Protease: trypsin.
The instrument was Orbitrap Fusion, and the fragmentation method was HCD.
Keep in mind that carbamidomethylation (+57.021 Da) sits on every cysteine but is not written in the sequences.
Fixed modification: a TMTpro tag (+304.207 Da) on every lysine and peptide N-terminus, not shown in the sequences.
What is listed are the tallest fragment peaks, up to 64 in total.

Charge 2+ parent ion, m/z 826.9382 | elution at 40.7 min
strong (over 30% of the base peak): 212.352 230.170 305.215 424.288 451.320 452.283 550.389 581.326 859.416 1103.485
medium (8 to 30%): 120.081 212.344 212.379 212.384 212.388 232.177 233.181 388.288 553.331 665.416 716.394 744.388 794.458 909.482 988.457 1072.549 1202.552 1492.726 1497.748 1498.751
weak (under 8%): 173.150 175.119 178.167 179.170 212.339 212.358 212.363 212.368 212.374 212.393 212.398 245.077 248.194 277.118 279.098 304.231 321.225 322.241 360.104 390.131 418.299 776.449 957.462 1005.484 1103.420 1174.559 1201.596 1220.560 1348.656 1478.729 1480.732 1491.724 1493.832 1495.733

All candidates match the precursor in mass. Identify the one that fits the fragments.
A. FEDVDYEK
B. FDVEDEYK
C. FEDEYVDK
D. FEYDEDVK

D (FEYDEDVK).

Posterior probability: 0.99
Marked peaks: 120.081 imm F | 245.077 DE internal | 279.098 YD internal | 305.215 intact tag | 360.104 DED internal | 424.288 a1 | 451.320 y1 | 452.283 b1 | 550.389 y2 | 553.331 a2 | 581.326 b2 | 665.416 y3 | 716.394 a3 | 744.388 b3 | 776.449 y4-18 | 794.458 y4 | 859.416 b4 | 909.482 y5 | 988.457 b5 | 1072.549 y6 | 1103.485 b6 | 1174.559 a7 | 1201.596 y7 | 1202.552 b7